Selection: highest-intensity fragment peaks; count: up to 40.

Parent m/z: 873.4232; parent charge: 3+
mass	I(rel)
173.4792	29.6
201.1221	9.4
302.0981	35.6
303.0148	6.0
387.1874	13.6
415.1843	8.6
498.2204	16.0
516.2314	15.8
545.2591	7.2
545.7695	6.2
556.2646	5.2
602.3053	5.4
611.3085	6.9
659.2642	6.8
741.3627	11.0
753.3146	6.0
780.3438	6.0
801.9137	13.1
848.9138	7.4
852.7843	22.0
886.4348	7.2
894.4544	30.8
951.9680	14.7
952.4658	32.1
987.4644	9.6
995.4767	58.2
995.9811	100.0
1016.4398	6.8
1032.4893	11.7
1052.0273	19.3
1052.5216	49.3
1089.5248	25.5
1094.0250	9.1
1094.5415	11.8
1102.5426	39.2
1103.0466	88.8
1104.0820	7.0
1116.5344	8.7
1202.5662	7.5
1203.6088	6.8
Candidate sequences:
#1 ADDITLSDWNATILGPGHSVHENR	0.90
PTMs: none | Theoretical neutral mass: 2617.2521 Da | Explained intensity: 70% | Cleavages seen: 9 of 23 | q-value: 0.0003 | Protein's organism: Schizosaccharomyces japonicus | Stretches of unproven order: A1-D3, W9-L14, P16-H18, S19-R24
Peak assignments:
302.0981  b3+
387.1874  a4+
415.1843  b4+
498.2204  b5-H2O+
516.2314  b5+
545.2591  y10++
611.3085  b6-H2O+
741.3627  y6+
894.4544  y16++
951.9680  y17++
952.4658  y17++ iso1
995.4767  y18++
995.9811  y18++ iso1
1032.4893  y9+
1052.0273  y19++
1089.5248  y10+
1094.0250  y20-NH3++
1102.5426  y20++
1103.0466  y20++ iso1

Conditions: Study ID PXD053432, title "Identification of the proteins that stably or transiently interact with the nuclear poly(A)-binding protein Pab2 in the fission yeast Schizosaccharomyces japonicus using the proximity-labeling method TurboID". The sample comes from Schizosaccharomyces japonicus. Experimental condition: material: vegetative cells; genotype: Pab2-TurboID fusion; treatment: bait: Pab2-TurboID proximity labeling; extract: streptavidin enrichment of biotinylated proteins. Digested with trypsin. The spectra come from Orbitrap Fusion, and fragmentation was by HCD.